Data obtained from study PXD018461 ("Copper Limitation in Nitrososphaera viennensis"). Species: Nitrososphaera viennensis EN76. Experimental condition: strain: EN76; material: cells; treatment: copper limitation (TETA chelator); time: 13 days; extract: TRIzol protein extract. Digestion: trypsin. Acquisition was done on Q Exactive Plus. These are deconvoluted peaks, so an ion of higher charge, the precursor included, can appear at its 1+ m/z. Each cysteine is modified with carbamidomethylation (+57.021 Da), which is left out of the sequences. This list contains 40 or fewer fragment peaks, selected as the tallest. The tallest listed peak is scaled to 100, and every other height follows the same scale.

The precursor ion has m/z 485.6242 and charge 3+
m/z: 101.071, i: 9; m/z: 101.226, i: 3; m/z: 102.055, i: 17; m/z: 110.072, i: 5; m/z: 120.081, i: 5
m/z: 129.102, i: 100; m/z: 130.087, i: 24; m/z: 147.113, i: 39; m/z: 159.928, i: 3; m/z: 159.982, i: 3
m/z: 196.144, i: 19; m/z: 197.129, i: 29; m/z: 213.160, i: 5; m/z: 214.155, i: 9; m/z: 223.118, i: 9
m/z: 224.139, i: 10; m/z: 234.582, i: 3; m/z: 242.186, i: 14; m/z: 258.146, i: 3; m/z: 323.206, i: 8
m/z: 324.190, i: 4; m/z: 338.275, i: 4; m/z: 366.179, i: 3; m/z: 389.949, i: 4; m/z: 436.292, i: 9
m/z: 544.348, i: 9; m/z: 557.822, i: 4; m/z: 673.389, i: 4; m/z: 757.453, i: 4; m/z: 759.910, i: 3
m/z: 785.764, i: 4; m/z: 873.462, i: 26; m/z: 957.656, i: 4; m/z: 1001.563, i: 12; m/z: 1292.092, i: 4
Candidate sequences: {"QLVLKEAEGQLVK": "very strong, 99%"}
Mods: none
Molecular formula: C65H115N17O20
Calculated mass: 1453.8504 Da
Intensity explained: 74%
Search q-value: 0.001
Protein match: Putative NorQ like ATPase (NVIE_017710, A0A060HLD6)
Protein's organism: Nitrososphaera viennensis
Order not shown by the fragments: Q1-V3, E6-A7, G9-V12
Fragment ions: a1 = 101.071, Imm-E = 102.055, y1-H2O = 129.102, y1-NH3 = 130.087, y1 = 147.113, int(LV) = 213.160, a2 = 214.155, b2-H2O = 224.139, int(LK) = 242.186, int(KE) = 258.146, b3-H2O = 323.206, b3-NH3 = 324.190, b4-H2O = 436.292, y5 = 544.348, y10++ = 557.822, y6 = 673.389, y8 = 873.462, y9 = 1001.563